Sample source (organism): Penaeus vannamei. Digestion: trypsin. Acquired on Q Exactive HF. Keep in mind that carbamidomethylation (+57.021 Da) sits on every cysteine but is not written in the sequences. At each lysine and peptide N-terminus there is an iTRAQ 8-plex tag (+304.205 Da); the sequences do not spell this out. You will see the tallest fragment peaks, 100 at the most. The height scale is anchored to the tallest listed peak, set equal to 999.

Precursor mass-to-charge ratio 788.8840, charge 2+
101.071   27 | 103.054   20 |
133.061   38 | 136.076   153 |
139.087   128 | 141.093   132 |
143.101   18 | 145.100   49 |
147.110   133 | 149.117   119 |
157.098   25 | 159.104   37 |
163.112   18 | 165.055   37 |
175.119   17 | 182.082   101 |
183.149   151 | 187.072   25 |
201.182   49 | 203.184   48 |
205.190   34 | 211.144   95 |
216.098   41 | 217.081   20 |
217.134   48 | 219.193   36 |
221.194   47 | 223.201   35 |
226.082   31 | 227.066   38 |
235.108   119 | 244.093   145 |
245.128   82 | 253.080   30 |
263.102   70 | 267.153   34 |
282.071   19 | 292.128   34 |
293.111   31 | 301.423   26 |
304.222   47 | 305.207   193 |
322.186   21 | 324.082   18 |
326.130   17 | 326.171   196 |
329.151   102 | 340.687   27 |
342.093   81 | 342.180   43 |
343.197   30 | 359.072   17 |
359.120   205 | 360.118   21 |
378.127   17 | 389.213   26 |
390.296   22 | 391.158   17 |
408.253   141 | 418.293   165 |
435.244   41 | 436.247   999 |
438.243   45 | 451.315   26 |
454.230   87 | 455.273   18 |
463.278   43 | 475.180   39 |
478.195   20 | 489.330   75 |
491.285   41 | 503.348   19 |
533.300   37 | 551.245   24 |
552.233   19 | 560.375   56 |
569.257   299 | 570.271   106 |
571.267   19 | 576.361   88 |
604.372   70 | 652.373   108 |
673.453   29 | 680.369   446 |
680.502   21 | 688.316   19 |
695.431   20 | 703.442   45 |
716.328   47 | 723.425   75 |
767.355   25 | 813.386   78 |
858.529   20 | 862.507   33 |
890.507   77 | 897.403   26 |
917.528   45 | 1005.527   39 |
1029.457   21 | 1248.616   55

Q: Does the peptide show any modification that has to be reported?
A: Negative.

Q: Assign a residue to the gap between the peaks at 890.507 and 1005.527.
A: The separation is 115.020, consistent with aspartate (D) at residue mass 115.027.

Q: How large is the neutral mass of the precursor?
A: 1575.753 Da; that is (m/z − 1.00728) times 2.

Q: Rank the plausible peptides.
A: MPFPIDQDFY (0.99)

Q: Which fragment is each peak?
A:
immonium Q 101.071
immonium Y 136.076
y1 182.082
internal PID 326.171
y2 329.151
internal PFP 342.180
internal DQD 359.120
internal QDF 391.158
a1 408.253
b1 436.247
internal PIDQ 454.230
b2 533.300
internal PIDQD 569.257
a3 652.373
b3 680.369
a5 862.507
b5 890.507
y7 897.403
b6 1005.527
b8 1248.616

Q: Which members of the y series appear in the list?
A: y1, y2 and y7.

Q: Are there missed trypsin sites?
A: None present.

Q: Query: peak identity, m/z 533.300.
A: m/z 533.300 is assigned as b2, that is, the first 2 residues (MP), charge 1+.